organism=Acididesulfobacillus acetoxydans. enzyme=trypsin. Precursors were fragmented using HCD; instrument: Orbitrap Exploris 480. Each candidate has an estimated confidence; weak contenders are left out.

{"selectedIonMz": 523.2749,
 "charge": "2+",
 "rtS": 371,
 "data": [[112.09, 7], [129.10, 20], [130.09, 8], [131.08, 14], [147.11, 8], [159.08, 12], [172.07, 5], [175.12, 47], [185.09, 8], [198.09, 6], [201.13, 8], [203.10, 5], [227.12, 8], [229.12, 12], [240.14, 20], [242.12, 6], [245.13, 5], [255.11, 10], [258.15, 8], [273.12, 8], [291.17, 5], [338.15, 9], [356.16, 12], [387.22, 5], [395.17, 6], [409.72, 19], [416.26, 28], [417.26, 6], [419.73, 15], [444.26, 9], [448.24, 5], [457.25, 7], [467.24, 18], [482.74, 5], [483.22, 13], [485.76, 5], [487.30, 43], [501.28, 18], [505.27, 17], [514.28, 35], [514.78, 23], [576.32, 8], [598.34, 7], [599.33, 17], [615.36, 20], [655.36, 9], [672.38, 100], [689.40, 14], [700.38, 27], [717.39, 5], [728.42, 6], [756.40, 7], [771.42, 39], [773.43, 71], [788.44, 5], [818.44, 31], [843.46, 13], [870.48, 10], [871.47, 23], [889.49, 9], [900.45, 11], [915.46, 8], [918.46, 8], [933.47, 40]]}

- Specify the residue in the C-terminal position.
  R, arginine.

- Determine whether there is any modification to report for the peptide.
  Nope.

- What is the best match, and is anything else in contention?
    GGGTTGQAGALR [high, 99%]

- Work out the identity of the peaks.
  Imm-R-NH3 112.09, b_3 172.07, y_1 175.12, a_4 245.13, b_4-H2O 255.11, b_4 273.12, b_5-H2O 356.16, y_8(2+) 387.22, y_4 416.26, y_10-H2O(2+) 457.25, y_11-H2O(2+) 485.76, y_5 487.30, y_6-NH3 598.34, y_6 615.36, y_7-NH3 655.36, y_7 672.38, y_8-NH3 756.40, y_8 773.43

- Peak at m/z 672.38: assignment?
  m/z: 672.38 | Ion: y_7 | Description: the last 7 residues (GQAGALR), charge 1+